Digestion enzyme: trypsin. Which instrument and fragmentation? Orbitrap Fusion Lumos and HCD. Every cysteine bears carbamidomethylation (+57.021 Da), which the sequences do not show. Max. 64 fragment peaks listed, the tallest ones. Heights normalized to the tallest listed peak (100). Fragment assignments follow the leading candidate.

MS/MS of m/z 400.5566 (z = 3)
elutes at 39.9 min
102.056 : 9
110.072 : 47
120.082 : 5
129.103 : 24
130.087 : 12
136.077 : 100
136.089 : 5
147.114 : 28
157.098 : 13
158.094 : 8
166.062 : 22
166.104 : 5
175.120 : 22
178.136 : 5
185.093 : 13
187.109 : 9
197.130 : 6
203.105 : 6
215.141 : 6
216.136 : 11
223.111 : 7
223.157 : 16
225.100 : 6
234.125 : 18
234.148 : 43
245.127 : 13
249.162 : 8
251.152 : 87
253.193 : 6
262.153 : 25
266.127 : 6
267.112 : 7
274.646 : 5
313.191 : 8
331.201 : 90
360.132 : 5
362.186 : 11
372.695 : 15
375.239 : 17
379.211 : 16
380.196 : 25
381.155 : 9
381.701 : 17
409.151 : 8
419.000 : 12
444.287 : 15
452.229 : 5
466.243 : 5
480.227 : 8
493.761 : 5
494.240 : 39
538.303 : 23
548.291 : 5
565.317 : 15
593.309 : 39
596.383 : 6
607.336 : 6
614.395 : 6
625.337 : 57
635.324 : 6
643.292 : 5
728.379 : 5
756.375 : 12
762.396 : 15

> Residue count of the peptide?
10 residues in total.

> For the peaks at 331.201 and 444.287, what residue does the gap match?
With a residue mass of 113.084, leucine or isoleucine (L/I) matches the gap of 113.086.

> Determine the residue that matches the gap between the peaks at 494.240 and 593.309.
The separation is 99.069, consistent with valine (V) at residue mass 99.068.

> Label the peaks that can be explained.
147.114: y1 +K
234.148: y2 +S
331.201: y3 +P
166.104: y3++
444.287: y4 +I
251.152: b2 +LH
380.196: b3 +E
494.240: b4 +N
593.309: b5 +V
756.375: b6 +Y
129.103: y1-H2O
130.087: y1-NH3
216.136: y2-H2O
313.191: y3-H2O
157.098: y3-H2O++
362.186: b3-H2O
223.157: a2
466.243: a4
565.317: a5
728.379: a6
185.093: int. PS
267.112: int. HE
381.155: int. HEN
480.227: int. HENV
102.056: E immonium
110.072: H immonium
136.077: Y immonium

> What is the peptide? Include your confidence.
#1 LHENVYIPSK (confident, 99%)

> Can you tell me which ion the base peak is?
It is Y immonium at m/z 136.077: the immonium ion of tyrosine.